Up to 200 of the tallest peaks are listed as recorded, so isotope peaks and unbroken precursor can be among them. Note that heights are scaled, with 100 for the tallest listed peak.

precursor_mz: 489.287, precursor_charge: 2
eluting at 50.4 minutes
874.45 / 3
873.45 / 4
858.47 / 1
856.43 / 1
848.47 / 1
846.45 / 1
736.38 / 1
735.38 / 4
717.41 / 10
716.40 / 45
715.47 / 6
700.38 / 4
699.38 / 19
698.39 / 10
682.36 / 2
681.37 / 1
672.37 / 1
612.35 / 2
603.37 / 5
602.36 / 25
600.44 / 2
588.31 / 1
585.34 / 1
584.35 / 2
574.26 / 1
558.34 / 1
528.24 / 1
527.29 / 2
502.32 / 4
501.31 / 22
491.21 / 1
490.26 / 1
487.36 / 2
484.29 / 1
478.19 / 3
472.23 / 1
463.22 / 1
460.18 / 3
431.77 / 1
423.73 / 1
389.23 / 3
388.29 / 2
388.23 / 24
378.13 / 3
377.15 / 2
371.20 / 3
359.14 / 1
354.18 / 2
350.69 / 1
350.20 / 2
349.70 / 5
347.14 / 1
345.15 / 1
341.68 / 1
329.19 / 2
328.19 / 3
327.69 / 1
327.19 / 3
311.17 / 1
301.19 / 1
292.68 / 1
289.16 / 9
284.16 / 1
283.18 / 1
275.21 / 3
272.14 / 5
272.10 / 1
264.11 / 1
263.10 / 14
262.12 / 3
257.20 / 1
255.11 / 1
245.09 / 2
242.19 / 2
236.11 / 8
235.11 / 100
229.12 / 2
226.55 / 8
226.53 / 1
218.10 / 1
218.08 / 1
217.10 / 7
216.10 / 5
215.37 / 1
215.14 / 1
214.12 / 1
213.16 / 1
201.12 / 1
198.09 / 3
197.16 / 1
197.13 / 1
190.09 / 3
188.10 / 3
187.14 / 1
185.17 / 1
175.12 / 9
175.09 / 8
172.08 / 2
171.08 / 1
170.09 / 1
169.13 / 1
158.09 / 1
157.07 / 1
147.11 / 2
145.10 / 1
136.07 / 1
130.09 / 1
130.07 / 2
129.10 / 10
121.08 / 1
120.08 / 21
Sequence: DFDIVIKK
Est. probability: 0.85
Alternatives: -
Modifications: none
Calculated mass: 976.5593 Da
Matched intensity: 36%
Cleavages seen: 7 of 7
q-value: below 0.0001
From protein: Uncharacterized protein (Ferpe_1343, H9UD27)
Protein positions: 359-366
Protein's organism: Fervidobacterium pennivorans
Neutral mass: 976.559 Da
Fragment annotation:
235.11	a2
120.08	imm(F)
263.10	b2
129.10	y1-H2O
236.11	a2+i
715.47	y6
275.21	y2
378.13	b3
328.19	int(DIV)
487.36	y4
147.11	y1
245.09	b2-H2O
600.44	y5
388.29	y3
130.09	y1-NH3
264.11	b2+i
463.22	a4
121.08	imm(F)+i
491.21	b4
257.20	y2-H2O
431.77	y7^2

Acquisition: The sample derives from Fervidobacterium pennivorans DSM 9078. Protease for the digest: trypsin. Acquisition was done on Orbitrap Exploris 480.